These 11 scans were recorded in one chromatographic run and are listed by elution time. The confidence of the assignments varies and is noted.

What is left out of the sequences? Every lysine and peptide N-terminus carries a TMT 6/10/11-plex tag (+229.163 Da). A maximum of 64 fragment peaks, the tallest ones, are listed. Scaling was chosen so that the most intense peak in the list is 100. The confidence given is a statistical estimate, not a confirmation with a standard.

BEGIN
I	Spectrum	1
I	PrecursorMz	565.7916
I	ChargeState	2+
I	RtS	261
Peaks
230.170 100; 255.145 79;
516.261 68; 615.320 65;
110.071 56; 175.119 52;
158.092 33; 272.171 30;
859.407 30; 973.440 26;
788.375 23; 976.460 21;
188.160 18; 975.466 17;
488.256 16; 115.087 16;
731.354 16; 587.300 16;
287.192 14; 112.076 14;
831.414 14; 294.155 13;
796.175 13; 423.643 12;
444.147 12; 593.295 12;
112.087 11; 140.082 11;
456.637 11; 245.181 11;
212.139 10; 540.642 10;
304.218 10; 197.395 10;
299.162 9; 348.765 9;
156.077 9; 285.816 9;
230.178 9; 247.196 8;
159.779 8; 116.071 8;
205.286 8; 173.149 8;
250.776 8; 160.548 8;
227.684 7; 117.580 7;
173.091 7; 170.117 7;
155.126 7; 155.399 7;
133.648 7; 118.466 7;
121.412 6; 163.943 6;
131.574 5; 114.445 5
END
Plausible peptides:
1. GNDAGSGAPR - fairly high, 95%
Matched intensity: 53%
Cleavages seen: 7 of 9
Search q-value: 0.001
Protein match: Ubiquitin-like domain-containing protein (KIW84_060017, A0A9D4VZP3)
Assignments:
112.087  immonium R-NH3
158.092  y1-NH3
175.119  y1
230.170  cleaved tag
255.145  y2-NH3
272.171  y2
287.192  b1
299.162  y7-H2O++
516.261  b3
587.300  b4
615.320  y7
731.354  b6
788.375  b7
831.414  a8
859.407  b8

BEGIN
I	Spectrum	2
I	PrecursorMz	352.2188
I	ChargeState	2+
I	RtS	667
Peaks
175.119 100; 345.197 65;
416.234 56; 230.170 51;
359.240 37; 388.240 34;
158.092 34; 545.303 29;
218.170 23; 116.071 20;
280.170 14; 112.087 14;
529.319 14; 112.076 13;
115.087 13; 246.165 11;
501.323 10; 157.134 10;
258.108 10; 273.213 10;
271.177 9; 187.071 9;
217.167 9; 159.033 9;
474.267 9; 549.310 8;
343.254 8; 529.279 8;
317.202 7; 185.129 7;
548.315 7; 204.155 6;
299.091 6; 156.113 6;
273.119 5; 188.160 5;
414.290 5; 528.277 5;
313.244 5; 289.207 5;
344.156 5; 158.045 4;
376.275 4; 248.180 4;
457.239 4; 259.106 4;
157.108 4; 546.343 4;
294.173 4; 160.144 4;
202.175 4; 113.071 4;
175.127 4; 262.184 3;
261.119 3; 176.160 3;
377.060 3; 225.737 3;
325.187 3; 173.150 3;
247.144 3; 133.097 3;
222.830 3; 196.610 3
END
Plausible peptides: not identified

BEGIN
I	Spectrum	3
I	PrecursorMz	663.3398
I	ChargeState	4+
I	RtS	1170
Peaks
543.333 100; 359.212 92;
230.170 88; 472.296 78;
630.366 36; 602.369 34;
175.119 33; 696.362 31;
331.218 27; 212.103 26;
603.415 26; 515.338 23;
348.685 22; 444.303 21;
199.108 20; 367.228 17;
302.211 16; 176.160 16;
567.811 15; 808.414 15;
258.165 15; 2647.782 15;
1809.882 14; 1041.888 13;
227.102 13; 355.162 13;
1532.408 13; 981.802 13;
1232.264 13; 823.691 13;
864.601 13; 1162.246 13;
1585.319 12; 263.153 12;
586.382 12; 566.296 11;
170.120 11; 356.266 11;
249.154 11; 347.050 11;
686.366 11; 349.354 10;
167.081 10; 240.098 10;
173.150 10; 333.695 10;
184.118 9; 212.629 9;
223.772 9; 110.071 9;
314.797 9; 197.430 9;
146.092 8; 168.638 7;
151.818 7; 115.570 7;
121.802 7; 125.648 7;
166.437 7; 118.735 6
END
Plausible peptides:
1. HGTGNQPNPEQQSAQEDAKR - fairly high, 85%
Matched intensity: 29%
Cleavages seen: 7 of 19
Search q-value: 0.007
Protein match: Uncharacterized protein (KIW84_072357, A0A9D4ZU88)
Assignments:
110.071  immonium H
175.119  y1
184.118  b1++
212.629  b2++
230.170  cleaved tag
263.153  b3++
302.211  y3++
348.685  b5++
355.162  int(PEQ)
367.228  b1
586.382  y3-NH3
603.415  y3
686.366  y10-H2O++
696.362  b5
808.414  y12++
1809.882  y14-NH3

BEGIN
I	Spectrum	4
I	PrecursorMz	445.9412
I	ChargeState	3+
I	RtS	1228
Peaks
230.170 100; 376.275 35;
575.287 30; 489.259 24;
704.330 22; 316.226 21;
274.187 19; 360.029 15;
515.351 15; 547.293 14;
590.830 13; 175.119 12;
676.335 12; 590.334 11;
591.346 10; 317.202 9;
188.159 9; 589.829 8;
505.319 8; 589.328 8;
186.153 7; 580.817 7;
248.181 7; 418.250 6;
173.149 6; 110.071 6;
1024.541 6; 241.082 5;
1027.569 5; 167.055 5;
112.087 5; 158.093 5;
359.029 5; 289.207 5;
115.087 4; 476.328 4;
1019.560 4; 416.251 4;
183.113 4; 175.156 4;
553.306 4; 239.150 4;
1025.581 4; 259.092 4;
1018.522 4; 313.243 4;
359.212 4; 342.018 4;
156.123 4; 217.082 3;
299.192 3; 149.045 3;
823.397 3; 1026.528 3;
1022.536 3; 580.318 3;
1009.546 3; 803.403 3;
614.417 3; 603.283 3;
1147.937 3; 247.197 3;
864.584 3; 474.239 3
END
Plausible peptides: unknown

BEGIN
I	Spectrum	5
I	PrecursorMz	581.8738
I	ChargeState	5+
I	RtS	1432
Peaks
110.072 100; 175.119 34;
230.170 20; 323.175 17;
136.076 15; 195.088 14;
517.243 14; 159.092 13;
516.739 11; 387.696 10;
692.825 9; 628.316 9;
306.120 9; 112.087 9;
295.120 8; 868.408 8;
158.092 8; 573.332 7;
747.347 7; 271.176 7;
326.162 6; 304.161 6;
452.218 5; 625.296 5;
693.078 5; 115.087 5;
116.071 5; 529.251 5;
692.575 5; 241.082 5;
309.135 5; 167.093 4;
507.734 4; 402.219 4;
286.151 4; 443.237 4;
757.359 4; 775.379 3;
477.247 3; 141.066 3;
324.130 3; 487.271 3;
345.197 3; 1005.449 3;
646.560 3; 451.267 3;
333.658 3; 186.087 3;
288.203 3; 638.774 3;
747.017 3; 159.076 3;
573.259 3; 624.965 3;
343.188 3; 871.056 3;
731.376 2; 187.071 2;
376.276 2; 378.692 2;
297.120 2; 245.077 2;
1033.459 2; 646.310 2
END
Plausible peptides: unassigned

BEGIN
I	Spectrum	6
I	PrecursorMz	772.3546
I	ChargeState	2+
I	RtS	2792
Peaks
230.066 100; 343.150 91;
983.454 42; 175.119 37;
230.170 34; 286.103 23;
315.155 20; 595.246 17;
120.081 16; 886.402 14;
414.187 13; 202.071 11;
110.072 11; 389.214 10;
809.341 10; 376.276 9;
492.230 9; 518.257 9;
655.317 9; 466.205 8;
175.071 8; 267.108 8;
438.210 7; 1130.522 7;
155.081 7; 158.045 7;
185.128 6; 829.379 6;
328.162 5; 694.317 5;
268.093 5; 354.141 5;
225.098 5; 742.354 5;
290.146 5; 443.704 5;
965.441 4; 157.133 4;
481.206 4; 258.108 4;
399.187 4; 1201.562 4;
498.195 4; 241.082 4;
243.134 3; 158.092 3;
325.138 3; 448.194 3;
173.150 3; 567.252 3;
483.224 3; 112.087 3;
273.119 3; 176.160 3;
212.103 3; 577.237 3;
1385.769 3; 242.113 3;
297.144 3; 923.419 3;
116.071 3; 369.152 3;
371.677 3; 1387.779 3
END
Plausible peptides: none found

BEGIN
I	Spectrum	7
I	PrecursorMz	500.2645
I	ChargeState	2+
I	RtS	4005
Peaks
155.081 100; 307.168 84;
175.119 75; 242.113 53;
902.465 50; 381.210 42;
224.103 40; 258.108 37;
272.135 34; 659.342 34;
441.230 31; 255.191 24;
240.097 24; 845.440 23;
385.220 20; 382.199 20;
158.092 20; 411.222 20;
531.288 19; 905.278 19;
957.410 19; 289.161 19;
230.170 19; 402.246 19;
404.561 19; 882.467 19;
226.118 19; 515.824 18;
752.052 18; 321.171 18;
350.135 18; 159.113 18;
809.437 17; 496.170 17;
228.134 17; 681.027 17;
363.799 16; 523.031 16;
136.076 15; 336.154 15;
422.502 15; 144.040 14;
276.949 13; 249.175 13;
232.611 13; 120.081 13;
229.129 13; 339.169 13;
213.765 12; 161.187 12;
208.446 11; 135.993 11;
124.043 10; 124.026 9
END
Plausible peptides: no peptide assigned

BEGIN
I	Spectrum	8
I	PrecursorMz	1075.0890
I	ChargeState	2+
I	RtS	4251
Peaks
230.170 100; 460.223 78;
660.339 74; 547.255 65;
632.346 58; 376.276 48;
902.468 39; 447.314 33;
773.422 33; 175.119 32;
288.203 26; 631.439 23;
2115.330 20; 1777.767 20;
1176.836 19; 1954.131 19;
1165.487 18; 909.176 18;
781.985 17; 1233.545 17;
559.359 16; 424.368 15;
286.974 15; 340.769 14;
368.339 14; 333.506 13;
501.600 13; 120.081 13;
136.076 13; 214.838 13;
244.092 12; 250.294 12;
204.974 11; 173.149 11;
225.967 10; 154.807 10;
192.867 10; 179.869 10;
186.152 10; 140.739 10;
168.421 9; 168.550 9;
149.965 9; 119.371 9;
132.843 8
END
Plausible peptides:
1. DDSIIEASTLDEAIAK - fairly high, 95%
Matched intensity: 53%
Cleavages seen: 8 of 15
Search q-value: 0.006
Protein match: Coiled-coil domain-containing protein (KIW84_050018, A0A9D5ABG0)
Assignments:
230.170  cleaved tag
376.276  y1
447.314  y2
460.223  b2
547.255  b3
631.439  y4
632.346  a4
660.339  b4
773.422  b5
902.468  b6

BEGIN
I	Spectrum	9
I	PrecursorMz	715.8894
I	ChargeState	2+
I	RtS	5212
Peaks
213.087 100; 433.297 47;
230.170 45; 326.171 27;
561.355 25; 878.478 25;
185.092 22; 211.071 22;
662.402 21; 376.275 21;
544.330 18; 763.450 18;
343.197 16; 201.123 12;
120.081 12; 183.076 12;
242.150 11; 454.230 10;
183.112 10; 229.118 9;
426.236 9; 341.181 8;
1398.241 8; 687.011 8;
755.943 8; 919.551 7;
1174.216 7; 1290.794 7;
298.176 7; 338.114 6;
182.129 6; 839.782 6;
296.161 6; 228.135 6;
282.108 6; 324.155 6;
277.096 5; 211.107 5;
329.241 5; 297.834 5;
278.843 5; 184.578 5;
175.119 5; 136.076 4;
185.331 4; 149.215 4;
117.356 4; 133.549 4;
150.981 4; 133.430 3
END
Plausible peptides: no confident match

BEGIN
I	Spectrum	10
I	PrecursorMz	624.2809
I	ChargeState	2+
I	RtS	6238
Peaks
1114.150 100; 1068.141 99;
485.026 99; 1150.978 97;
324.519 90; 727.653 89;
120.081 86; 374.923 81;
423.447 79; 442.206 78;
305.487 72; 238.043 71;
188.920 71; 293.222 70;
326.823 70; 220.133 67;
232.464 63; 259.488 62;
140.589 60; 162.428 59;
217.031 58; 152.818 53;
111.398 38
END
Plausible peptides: unknown

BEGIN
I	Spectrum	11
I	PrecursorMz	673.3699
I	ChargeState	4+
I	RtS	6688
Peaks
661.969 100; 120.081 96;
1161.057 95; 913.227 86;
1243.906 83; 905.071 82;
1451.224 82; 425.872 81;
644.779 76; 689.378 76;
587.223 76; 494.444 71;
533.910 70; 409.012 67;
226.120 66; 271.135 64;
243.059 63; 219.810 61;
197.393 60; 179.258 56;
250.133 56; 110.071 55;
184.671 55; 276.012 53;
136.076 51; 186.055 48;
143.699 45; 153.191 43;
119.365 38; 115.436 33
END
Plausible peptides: unidentified

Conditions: The sample was obtained from Lathyrus oleraceus subsp. oleraceus. Sample conditions: material: seed protein isolate. Enzymatic digestion was performed using trypsin. Precursors were fragmented using HCD; instrument: Q Exactive.